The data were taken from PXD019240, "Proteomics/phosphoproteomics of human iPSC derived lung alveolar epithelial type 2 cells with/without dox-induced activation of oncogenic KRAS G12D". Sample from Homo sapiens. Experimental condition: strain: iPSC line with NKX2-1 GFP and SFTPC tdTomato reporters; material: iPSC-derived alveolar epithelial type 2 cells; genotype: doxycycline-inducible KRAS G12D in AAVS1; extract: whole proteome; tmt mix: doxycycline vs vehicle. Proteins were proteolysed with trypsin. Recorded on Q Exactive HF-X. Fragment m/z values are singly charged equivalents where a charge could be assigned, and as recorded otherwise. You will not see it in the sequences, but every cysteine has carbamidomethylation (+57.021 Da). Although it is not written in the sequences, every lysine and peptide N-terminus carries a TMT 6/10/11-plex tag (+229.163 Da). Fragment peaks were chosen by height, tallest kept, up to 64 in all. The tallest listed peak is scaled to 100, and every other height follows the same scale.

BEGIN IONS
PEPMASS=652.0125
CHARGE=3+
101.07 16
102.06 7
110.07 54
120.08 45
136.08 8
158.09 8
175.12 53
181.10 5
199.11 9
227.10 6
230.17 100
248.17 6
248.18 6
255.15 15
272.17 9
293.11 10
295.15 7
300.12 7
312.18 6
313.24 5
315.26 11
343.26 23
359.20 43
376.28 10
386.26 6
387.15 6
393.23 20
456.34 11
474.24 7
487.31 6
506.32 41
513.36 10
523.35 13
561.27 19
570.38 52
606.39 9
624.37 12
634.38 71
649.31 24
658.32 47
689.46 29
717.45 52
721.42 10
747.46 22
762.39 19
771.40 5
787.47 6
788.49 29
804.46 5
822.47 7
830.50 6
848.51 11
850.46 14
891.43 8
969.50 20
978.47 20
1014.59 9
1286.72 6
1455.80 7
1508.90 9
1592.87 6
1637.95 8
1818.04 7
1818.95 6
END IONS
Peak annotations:
m/z 101.07: Q immonium
m/z 102.06: E immonium
m/z 110.07: H immonium
m/z 136.08: Y immonium
m/z 158.09: y1-NH3
m/z 175.12: y1
m/z 230.17: cleaved tag
m/z 295.15: y2-NH3
m/z 312.18: y2
m/z 393.23: b1
m/z 506.32: b2
m/z 606.39: a3
m/z 634.38: b3
m/z 649.31: y5
m/z 747.46: b4
m/z 762.39: y6
m/z 830.50: b5-H2O
m/z 848.51: b5
m/z 891.43: y7
m/z 978.47: y8
Rank 1: YLQLTQSELSSYHR
Assignment confidence: 99%
Modified residues: only the fixed ones
Formula: C84[13C]4H137N22[15N]O27
Monoisotopic mass: 1953.0159 Da
Explained intensity: 45%
From protein: Tetratricopeptide repeat protein 9C (TTC9C, Q8N5M4)
Protein positions: 147-160